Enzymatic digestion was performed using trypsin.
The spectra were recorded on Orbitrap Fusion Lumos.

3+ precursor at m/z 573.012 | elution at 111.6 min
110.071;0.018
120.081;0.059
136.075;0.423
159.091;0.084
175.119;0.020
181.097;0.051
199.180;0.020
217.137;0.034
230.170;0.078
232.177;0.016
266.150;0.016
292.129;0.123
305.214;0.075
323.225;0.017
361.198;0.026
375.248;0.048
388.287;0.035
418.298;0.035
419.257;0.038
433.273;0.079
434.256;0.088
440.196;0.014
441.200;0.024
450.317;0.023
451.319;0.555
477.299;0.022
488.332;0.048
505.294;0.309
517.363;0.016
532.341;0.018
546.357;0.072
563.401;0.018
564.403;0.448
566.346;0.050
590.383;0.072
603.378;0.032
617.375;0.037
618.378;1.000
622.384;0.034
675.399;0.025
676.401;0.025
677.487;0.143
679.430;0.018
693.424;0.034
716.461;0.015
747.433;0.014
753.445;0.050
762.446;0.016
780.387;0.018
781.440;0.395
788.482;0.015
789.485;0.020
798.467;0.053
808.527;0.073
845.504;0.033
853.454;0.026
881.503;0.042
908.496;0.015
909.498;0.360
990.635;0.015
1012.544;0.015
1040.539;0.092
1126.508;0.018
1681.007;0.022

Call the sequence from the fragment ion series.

From precursor m/z 573.012 and charge 3+, the neutral mass comes to 1716.014 Da.

y ions, from the C-terminus, starting at water plus a proton (19.018):
y1 451.319: +432.301 = K(+304.21)
y2 564.403: +113.084 = L/I
y3 677.487: +113.084 = L/I
y4 808.527: +131.040 = M
Subtracting the last y ion from MH+: 908.49 = unidentified residues

b series, read from the N-terminus, beginning at a proton (1.007):
b1 434.256: +433.249 = E with the terminal +304.21
b2 505.294: +71.038 = A
b3 618.378: +113.084 = L/I
b4 781.440: +163.062 = Y
b5 909.498: +128.058 = Q
b6 1040.539: +131.041 = M
From: last b ion; to: whole peptide (MH+ - H2O); difference: 658.47 = unidentified residues

This spectrum was matched to (tmtpro)-EALYQMLLK(tmtpro), which has a computed mass of 1716.014 Da. The mass differences alone cannot distinguish L from I.

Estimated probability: 99%
Interpreted peaks:
imm. Y 136.075
YQ internal 292.129
cleaved tag 305.214
b1 434.256
y1 451.319
a2 477.299
b2 505.294
y2 564.403
a3 590.383
b3 618.378
y3 677.487
a4 753.445
b4 781.440
y4 808.527
a5 881.503
b5 909.498
a6 1012.544
b6 1040.539